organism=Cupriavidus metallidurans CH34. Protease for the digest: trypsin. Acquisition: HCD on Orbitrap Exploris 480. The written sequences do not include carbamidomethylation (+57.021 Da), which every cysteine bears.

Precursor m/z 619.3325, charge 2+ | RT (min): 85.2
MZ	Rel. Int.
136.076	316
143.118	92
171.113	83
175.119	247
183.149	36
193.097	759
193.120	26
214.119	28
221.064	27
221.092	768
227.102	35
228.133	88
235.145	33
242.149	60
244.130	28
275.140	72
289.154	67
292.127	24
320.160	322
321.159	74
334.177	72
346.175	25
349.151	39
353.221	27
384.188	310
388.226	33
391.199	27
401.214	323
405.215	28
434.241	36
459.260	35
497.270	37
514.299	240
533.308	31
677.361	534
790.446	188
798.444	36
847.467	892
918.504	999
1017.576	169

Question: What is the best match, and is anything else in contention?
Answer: GYVAGLYLPER
P(correct): 99%

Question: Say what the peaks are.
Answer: 175.119 y1, 401.214 y3, 514.299 y4, 677.361 y5, 790.446 y6, 847.467 y7, 918.504 y8, 1017.576 y9, 221.092 b2, 320.160 b3, 391.199 b4, 384.188 y3-NH3, 497.270 y4-NH3, 193.097 a2, 143.118 int VA-CO, 171.113 int VA, 227.102 int PE, 228.133 int VAG, 242.149 int AGL, 334.177 int YVA, 405.215 int AGLY, 136.076 imm. Y

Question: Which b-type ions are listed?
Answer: b2, b3 and b4.

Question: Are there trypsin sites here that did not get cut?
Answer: Count: 0.

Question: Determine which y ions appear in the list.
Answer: y1, y3, y4, y5, y6, y7, y8 and y9.